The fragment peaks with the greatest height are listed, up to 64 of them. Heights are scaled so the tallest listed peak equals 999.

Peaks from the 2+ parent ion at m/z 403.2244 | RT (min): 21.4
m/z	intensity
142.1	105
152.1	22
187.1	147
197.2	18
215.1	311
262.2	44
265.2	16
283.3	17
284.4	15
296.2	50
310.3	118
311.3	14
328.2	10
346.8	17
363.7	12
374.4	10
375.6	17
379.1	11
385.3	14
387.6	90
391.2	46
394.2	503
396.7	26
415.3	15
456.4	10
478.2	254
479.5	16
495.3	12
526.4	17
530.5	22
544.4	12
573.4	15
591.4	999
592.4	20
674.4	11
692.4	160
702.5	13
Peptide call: ITLSESR - 99%
Modifications: none; Molecular formula: C33H60N10O13; Cleavages seen: 5 of 6; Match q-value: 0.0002; From protein: Uncharacterized protein (NWMN_1341, A0A0H3KCR3); Protein positions: 17-23; Neutral mass: 804.434 Da; Order not fixed by the main ion series: S6-R7
Fragment ions:
ion	m/z
y5	591.4
p-H2O^2	394.2
b2	215.1
y4	478.2
y6	692.4
a2	187.1
b3-H2O	310.3
y5^2	296.2
y3	391.2
y2	262.2
y5 M+1	592.4

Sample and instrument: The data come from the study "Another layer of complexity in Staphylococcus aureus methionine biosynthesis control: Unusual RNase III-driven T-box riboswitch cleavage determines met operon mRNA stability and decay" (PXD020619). Origin (species): Staphylococcus aureus subsp. aureus str. Newman. Recorded for this sample: strain: Newman; material: cells; medium: chemically defined medium without methionine; treatment: methionine addition after methionine deprivation; dose: 10 mM methionine; time: 60 min after methionine addition; method: Orbitrap Elite, label-free. Enzyme: trypsin. The technique used to fragment the peptides was CID. Fragment m/z values are accurate only to about 0.5.